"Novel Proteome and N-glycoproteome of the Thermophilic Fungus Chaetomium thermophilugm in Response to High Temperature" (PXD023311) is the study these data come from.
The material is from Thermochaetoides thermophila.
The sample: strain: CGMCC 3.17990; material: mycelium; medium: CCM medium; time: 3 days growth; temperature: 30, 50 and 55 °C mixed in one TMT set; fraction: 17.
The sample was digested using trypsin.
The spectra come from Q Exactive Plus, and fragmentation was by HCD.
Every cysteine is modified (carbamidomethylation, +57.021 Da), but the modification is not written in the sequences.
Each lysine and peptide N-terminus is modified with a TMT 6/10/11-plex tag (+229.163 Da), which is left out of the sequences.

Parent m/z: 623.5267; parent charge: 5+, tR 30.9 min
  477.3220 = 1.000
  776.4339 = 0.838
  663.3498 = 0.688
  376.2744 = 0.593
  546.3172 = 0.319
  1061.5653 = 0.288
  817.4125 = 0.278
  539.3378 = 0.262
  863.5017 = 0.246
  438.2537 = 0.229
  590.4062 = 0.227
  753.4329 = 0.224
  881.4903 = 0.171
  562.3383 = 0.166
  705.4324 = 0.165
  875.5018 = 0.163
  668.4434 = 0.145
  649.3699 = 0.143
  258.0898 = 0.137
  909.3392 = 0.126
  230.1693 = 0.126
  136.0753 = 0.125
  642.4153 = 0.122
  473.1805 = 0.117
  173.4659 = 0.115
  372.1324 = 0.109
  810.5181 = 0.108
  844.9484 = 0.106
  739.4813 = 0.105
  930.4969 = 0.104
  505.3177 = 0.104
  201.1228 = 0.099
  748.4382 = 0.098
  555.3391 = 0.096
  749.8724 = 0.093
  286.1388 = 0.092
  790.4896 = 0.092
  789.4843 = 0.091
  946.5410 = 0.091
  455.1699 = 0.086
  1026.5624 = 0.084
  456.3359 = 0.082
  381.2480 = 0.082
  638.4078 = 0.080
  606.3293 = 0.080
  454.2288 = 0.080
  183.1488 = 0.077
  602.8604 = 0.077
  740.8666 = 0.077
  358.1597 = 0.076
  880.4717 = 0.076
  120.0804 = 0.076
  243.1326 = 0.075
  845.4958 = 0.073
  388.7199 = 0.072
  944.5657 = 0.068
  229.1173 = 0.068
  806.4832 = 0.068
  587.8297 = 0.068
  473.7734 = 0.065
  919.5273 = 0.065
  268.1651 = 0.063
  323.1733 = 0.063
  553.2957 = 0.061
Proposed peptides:
- STSTGLVADLELAGAPCNTYGTDITK - almost certain
PTMs: only the fixed ones | Monoisotopic mass: 3112.6004 Da | Backbone bonds with an ion: 14 of 25 | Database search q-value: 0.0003 | Source protein: Probable alpha/beta-glucosidase agdC (CTHT_0050770, G0SD45) | Taxon: Chaetomium thermophilum | Stretches of unproven order: S1-T4, L10-A15, P16-T19
Fragment matches:
- immonium Y, 136.08
- internal DL-CO, 201.12
- internal DL, 229.12
- cleaved tag, 230.17
- internal LE, 243.13
- internal PC, 258.09
- internal VAD, 286.14
- internal DLE, 358.16
- internal PCN, 372.13
- y1, 376.27
- internal PCNT, 473.18
- y2, 477.32
- y3, 590.41
- b4, 606.33
- b5, 663.35
- y4, 705.43
- y11-H2O^2, 740.87
- a6, 748.44
- y11^2, 749.87
- b6, 776.43
- y5, 806.48
- y6-H2O, 845.50
- y6, 863.50
- b7, 875.50
- b8, 946.54
- y7, 1026.56
- b9, 1061.57